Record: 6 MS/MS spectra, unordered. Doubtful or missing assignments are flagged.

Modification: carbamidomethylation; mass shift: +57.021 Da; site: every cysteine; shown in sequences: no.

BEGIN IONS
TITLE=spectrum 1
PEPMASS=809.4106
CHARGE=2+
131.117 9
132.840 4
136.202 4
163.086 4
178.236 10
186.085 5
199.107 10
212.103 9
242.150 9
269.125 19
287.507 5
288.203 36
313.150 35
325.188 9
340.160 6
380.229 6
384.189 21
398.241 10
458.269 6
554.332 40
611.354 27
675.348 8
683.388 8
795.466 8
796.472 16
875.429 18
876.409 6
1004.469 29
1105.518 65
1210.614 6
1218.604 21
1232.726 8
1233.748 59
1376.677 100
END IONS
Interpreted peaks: nothing assigned
Assignment: unassigned

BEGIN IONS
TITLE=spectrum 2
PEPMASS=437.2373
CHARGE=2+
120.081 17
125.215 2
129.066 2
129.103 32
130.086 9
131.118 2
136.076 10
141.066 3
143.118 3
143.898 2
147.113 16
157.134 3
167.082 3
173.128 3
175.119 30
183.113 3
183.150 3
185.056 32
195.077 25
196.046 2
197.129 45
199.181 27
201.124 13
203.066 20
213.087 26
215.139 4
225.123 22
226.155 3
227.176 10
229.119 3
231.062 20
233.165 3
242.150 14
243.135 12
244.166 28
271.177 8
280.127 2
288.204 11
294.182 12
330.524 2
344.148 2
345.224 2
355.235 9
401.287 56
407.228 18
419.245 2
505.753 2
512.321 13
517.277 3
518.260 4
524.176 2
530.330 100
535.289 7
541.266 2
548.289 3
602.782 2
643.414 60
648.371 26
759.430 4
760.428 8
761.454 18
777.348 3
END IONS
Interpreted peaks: 175.119 [y1], 203.066 [a2], 231.062 [b2], 271.177 [y2-17], 288.204 [y2], 344.148 [b3], 401.287 [y3], 512.321 [y4-18], 530.330 [y4], 643.414 [y5]
Assignment: DDLELLR (prob. 70%) or DDIEIIR (prob. 10%)

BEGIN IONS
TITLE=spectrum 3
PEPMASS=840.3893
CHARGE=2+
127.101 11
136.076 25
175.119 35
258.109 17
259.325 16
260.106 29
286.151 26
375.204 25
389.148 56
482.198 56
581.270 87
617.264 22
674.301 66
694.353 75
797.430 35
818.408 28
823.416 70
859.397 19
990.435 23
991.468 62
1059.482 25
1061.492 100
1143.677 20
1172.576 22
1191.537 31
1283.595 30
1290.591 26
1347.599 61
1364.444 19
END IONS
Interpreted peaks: nothing assigned
Assignment: not identified

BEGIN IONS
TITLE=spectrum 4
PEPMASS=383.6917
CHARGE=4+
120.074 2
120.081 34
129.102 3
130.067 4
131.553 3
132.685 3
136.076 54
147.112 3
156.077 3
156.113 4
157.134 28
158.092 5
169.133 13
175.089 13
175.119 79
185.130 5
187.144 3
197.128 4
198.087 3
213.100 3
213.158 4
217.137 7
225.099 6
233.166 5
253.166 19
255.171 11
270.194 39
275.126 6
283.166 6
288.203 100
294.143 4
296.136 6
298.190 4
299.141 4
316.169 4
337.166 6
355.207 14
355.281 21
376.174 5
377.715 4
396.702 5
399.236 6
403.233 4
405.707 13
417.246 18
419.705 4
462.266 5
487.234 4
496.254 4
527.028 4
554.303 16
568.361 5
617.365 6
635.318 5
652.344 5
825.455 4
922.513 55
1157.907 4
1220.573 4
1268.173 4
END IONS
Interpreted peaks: nothing assigned
Assignment: no reliable match

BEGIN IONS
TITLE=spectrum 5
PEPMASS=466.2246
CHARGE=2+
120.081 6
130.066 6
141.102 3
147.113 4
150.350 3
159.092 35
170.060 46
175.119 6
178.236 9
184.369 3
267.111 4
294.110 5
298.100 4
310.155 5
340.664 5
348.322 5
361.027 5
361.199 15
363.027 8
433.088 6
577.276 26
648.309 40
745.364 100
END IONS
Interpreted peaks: 159.092 [imm(W)], 175.119 [y1], 361.199 [y2], 577.276 [y4], 648.309 [y5], 745.364 [y6]
Assignment: WPASEWR (prob. 95%)

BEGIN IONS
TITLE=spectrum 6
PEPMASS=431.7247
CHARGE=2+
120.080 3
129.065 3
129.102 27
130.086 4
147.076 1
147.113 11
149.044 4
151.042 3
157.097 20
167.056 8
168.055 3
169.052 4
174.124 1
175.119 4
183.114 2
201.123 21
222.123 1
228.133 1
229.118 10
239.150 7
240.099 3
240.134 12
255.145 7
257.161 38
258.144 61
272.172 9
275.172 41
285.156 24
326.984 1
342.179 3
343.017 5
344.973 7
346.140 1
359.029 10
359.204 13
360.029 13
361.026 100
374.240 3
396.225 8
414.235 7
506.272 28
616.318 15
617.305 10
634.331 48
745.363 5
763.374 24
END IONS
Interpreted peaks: 120.080 [imm(F)], 175.119 [y1], 201.123 [a2], 229.118 [b2], 255.145 [y2-17], 272.172 [y2], 342.179 [y3-17], 359.204 [y3], 506.272 [y4], 616.318 [y5-18], 617.305 [y5-17], 634.331 [y5], 745.363 [y6-18], 763.374 [y6]
Assignment: VEQFSPR (prob. 98%)

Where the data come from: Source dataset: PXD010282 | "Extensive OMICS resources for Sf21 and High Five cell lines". The study's record names Spodoptera frugiperda and Trichoplusia ni. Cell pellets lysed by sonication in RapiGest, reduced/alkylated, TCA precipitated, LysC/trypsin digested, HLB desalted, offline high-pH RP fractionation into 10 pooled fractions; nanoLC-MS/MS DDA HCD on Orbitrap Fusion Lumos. Enzyme: trypsin. The peak lists were processed by MaxQuant, which moves fragments of known charge to their 1+ m/z.